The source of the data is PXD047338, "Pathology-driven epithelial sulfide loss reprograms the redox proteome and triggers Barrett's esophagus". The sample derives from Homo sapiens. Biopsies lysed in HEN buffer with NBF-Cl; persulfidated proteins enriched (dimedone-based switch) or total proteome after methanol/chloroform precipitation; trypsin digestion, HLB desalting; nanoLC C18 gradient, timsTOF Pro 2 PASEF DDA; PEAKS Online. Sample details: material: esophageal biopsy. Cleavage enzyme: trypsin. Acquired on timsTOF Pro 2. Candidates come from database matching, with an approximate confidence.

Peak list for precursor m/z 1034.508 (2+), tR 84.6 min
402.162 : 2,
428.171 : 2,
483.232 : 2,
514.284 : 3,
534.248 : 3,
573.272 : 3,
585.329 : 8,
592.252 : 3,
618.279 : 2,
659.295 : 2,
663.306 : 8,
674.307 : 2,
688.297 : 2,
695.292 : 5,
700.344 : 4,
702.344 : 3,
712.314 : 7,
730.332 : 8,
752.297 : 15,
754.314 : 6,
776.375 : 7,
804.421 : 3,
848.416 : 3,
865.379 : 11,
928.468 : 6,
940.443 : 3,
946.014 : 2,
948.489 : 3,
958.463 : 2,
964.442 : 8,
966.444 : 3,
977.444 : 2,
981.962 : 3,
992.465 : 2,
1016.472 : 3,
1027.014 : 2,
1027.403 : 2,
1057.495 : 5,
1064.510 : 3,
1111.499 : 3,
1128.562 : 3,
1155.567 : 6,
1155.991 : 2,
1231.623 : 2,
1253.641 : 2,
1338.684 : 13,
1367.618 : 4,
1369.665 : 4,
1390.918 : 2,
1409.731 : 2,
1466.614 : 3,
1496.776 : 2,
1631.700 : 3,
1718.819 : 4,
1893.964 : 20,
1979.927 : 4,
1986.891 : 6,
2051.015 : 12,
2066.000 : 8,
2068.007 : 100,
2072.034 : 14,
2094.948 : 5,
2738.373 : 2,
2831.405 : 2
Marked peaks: y5 585.329, y8 +DID 928.468, y9 +E 1057.495, y10 +A 1128.562, y12 +PL 1338.684, y13 +A 1409.731, y14 +S 1496.776, y18 1893.964, b7 659.295, b8 +A 730.332, y10-NH3 1111.499, b8-H2O 712.314, precursor 2068.007
Top hit: SSPVNSSAPLAEDIDPELAR
Certainty: 0.90
Modified residues: none; Elemental formula: C87H142N24O34; Bond coverage: 8 of 19; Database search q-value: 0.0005; Source protein: Hepatocyte growth factor-regulated tyrosine kinase substrate (HGS, O14964); Location: 309-328; Observed mass: 2067.001 Da; Order taken from the database: P3-S6, P9-L10, D13-D15, P16-R20